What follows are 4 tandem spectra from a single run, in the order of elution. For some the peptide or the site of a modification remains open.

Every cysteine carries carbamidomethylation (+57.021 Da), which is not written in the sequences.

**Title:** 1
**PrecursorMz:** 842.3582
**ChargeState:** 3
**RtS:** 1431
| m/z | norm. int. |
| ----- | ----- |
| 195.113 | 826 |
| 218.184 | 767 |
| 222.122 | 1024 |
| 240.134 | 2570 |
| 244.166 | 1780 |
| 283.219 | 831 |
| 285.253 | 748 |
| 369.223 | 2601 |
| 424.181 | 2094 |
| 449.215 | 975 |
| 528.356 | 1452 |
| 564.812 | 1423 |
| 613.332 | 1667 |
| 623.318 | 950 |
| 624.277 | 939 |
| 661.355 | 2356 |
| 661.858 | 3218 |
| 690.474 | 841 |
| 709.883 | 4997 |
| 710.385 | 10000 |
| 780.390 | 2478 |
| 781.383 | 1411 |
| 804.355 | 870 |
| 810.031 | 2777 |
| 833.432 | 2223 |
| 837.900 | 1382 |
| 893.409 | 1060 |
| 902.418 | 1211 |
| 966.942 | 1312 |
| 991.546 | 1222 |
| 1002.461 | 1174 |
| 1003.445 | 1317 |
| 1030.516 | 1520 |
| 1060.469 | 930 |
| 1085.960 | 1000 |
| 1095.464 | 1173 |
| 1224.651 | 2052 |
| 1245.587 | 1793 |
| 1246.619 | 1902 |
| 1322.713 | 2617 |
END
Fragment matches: no assignments
Peptide call: no peptide assigned
Measured neutral mass: 2524.053 Da

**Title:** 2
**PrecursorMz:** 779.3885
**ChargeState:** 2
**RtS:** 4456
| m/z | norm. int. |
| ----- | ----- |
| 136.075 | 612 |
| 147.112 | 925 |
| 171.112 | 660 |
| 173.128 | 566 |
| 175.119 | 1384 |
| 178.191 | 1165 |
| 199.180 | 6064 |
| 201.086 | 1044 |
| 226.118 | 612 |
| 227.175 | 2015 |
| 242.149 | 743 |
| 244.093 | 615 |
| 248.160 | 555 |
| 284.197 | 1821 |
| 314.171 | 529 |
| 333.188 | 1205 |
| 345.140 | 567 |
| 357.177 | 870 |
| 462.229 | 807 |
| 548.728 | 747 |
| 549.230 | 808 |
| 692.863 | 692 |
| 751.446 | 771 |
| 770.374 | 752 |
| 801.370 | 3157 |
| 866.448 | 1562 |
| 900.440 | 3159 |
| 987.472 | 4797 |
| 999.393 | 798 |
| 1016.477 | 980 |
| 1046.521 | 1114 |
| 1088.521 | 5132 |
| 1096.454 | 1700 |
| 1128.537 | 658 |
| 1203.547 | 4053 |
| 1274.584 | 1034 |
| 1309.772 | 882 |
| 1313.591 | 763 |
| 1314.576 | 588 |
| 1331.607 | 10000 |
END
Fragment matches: no assignments
Peptide call: none found
Measured neutral mass: 1556.762 Da

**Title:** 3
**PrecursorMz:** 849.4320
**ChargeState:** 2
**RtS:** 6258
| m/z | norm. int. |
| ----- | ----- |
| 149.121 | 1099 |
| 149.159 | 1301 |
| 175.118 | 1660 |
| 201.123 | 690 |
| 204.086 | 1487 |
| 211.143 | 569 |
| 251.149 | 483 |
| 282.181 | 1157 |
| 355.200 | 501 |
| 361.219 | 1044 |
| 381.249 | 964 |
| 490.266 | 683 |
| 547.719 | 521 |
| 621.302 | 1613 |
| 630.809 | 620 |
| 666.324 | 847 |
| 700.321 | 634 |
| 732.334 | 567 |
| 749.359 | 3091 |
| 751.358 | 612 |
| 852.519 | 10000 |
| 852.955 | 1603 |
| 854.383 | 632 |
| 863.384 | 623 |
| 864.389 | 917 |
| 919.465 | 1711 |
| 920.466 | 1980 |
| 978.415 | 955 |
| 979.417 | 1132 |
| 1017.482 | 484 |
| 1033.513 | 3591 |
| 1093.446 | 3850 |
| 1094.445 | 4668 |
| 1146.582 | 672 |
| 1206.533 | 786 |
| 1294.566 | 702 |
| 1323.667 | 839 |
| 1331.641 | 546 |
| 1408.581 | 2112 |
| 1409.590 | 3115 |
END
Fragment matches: no assignments
Peptide call: no peptide assigned
Measured neutral mass: 1696.849 Da

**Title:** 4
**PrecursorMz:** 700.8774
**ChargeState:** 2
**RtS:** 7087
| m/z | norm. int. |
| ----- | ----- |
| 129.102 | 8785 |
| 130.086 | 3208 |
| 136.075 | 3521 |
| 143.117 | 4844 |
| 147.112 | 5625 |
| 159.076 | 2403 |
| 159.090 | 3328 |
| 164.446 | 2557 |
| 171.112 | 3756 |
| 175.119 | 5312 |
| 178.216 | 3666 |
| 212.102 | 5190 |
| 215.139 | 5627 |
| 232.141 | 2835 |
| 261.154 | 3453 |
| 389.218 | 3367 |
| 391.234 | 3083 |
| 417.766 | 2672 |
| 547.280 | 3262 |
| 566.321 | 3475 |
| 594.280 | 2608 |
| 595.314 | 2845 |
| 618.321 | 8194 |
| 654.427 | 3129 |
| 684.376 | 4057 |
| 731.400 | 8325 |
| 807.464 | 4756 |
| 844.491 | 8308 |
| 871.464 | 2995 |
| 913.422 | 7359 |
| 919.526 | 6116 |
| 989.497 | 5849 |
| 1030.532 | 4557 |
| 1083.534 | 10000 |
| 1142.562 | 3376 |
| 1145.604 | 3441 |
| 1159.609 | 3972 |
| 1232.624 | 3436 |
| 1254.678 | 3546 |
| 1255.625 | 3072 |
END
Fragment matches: no assignments
Peptide call: not identified
Measured neutral mass: 1399.740 Da
Several fragments fit a peptide of similar m/z: AVSDWLIASVEGR [z=2] - 171.11 b2 | 175.12 y1 | 232.14 y2 | 547.28 y5 | 618.32 y6 | 731.40 y7 | 844.49 y8 | 1232.62 y11

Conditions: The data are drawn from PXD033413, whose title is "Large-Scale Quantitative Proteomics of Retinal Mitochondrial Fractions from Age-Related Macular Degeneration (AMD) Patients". The analysed material came from Homo sapiens. Enzymatic digestion was performed using trypsin. Mass spectrometer: Orbitrap Fusion Lumos.